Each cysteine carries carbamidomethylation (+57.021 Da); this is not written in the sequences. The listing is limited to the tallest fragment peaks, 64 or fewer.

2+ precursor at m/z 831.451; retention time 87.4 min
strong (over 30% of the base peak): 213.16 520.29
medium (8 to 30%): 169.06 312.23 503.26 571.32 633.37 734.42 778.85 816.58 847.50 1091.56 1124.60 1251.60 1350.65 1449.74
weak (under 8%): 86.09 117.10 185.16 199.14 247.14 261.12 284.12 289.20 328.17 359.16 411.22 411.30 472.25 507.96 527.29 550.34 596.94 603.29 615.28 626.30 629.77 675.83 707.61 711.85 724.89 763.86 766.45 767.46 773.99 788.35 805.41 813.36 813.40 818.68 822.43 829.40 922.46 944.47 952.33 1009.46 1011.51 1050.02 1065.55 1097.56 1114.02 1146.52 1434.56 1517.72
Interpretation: VLVVCS(+27.99)ELTIPTFR (confidence 0.90)
Modifications: formylation on S6
Share of listed intensity explained: 61%
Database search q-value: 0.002
Observed mass: 1660.887 Da
Stretches of unproven order: V1-L2, S6-E7, P11-R14
Fragment ions:
86.09 → immonium L/I
185.16 → a2
199.14 → int(VV)
213.16 → b2
312.23 → b3
411.30 → b4
503.26 → y4-NH3
520.29 → y4
571.32 → b5
626.30 → y10^2+
633.37 → y5
675.83 → y11^2+
734.42 → y6
822.43 → precursor-H2O^2+
847.50 → y7
1011.51 → b9-H2O
1091.56 → y9
1124.60 → b10-H2O
1251.60 → y10
1350.65 → y11
1449.74 → y12

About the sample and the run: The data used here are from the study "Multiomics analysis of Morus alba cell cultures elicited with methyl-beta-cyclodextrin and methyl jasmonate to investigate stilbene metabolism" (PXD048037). Species of origin: Morus alba. Conditions of this sample: material: suspension culture cells; extract: total protein, phenol extraction, tryptic digest; time: 72 h. Protein cleavage by trypsin. Mass spectrometer 6550 iFunnel Q-TOF LC/MS, fragmentation CID.